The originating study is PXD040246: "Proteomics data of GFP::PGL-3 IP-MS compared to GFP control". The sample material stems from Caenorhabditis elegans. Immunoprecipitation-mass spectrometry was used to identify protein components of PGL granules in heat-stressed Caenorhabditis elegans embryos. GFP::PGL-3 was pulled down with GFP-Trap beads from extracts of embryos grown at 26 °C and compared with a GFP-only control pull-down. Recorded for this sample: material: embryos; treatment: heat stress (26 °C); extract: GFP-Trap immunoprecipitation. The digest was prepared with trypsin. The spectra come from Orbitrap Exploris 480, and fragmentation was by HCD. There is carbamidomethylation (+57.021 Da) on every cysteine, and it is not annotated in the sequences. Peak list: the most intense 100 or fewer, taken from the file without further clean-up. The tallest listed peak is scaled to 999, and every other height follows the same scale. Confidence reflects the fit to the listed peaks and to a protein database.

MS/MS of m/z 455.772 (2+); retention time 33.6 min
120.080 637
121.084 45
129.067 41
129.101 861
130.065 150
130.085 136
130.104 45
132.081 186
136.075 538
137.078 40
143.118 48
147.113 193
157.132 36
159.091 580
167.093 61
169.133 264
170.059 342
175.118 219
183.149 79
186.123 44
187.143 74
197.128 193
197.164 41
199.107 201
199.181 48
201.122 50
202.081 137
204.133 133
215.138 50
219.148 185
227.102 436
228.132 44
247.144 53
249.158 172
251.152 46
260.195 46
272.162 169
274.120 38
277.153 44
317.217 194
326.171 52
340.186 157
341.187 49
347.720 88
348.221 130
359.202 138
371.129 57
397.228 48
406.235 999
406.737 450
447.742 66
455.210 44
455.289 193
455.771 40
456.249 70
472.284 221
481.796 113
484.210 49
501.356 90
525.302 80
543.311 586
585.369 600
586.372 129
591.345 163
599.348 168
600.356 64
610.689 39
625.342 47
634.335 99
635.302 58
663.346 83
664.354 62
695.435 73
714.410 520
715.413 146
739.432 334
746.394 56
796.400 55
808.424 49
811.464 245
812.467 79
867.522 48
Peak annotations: 406.235: y7++ | 585.369: y5+ | 714.410: y6+ | 406.737: y7++ iso1 | 169.133: a2+ | 811.464: y7+ | 472.284: y4+ | 175.118: y1+ | 197.128: b2+ | 340.186: internal-PEL | 715.413: y6+ iso1 | 359.202: y3+ | 586.372: y5+ iso1 | 812.467: y7+ iso1 | 326.171: b3+ | 341.187: internal-PEL iso1 | 397.228: y7-H2O++ | 228.132: y4-NH3++ | 455.771: precursor++
Best match: VPELLSPR
Confidence: near certain, 99%
Modifications: none; Monoisotopic mass: 909.5284 Da; Bond coverage: 6 of 7; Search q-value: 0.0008; Residues whose order the peaks leave open: S6-P7